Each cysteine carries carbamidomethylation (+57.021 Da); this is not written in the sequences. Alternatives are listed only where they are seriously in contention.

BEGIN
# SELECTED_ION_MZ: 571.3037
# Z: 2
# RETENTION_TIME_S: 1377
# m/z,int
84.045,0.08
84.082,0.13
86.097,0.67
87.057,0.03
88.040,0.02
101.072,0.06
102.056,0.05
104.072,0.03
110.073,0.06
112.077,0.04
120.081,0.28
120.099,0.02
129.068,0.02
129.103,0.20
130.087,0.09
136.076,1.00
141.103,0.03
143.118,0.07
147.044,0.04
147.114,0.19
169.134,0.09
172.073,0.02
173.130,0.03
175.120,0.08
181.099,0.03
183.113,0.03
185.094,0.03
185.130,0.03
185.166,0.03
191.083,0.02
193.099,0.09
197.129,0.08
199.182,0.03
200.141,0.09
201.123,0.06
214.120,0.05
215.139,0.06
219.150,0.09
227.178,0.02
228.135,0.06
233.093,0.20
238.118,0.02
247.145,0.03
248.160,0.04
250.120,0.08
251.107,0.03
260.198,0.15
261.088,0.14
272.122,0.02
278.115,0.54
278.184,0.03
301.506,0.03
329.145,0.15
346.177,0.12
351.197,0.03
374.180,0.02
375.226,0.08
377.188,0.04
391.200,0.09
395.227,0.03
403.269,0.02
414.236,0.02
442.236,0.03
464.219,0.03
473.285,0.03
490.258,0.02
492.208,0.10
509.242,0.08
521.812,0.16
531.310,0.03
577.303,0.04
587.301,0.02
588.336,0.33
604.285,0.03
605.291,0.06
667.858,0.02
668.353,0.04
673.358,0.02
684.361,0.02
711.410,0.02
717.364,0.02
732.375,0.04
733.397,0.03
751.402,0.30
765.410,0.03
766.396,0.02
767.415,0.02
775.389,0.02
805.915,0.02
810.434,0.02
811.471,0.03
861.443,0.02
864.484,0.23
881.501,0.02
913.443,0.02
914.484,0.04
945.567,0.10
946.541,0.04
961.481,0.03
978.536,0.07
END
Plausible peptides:
#1 YNLYGK[+27.9949]DIK: good
PTMs: formylation on K6; Elemental formula: C53H80N12O16; Monoisotopic mass: 1140.5815 Da; Mass error: +9.9 ppm; Bonds covered: 7 of 8; Precursor neutral mass: 1140.593 Da
Marked peaks:
- 84.082: Imm-K-NH3
- 86.097: Imm-L/I
- 87.057: Imm-N
- 88.040: Imm-D
- 129.103: y1-H2O
- 130.087: y1-NH3
- 136.076: Imm-Y
- 147.114: y1
- 200.141: internal NL-CO
- 214.120: internal GK[+27.9949]
- 228.135: internal NL
- 250.120: a2
- 260.198: y2
- 261.088: b2-NH3
- 278.115: b2
- 329.145: internal GK[+27.9949]D
- 375.226: y3
- 391.200: b3
- 492.208: internal YGK[+27.9949]D
- 588.336: y5
- 733.397: y6-H2O
- 751.402: y6
- 864.484: y7
- 978.536: y8

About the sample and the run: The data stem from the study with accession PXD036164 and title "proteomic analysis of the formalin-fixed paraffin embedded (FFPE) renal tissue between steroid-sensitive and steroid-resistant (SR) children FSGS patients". Organism: Homo sapiens. The sample: material: kidney biopsy, formalin-fixed paraffin-embedded; clinical group: focal segmental glomerulosclerosis (children). Proteins were digested with trypsin. Recorded with HCD fragmentation (instrument: Q Exactive HF).